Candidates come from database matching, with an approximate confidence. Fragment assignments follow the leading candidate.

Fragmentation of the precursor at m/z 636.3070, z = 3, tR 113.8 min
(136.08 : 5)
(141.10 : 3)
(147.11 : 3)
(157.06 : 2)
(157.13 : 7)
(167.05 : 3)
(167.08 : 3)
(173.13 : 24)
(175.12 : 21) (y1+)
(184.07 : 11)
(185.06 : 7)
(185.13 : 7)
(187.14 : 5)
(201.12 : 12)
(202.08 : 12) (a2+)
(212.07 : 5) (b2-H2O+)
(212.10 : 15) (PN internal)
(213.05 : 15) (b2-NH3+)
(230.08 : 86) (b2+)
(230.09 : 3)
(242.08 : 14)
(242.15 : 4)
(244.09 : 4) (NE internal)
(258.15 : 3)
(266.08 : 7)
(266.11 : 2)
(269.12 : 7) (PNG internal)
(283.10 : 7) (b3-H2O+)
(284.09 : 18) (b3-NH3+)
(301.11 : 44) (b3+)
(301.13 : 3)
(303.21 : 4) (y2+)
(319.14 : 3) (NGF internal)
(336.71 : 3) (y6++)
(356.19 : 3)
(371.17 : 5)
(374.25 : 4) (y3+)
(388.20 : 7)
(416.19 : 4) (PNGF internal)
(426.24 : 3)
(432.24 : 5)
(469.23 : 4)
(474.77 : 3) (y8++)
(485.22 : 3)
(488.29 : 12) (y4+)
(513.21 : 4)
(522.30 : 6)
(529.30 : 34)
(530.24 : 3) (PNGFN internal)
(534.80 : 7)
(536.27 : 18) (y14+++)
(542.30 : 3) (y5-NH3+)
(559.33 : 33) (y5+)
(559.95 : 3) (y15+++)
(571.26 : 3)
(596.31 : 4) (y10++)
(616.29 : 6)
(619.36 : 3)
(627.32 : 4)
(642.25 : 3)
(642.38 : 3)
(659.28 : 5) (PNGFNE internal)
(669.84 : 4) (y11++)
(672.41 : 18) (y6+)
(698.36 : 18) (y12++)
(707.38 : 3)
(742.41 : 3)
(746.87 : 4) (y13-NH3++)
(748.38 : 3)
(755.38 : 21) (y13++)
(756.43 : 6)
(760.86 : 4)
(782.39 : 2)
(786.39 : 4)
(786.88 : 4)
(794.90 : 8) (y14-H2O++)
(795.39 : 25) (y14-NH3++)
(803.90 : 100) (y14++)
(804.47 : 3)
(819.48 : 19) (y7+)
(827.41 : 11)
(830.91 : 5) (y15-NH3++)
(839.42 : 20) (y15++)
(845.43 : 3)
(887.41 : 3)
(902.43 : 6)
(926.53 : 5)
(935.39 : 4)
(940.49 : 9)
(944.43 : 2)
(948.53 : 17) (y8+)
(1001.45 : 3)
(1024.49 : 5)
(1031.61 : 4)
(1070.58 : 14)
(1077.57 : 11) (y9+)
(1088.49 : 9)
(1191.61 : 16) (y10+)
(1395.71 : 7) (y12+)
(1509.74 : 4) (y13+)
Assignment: NDAPNGFNEEFIANAKR [99%]
PTMs: none
Calculated mass: 1905.8969 Da
Backbone bonds with an ion: 15 of 16
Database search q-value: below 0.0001
Neutral mass: 1905.899 Da
Order not shown by the fragments: N1-D2
Probable second peptide in the scan: IASGGGDVFFM(ox)R (2+), giving b2+ 185.13, y3+ 469.23, y4+ 616.29, y7+ 887.41, y8+ 944.43, y9+ 1001.45, y10+ 1088.49

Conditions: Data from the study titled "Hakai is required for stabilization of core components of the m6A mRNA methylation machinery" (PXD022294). organism=Drosophila melanogaster. Sample details: strain: S2R+; material: cells; genotype: control knockdown (lacZ dsRNA). Proteins were digested with trypsin. Instrument and fragmentation method: Q Exactive Plus, HCD.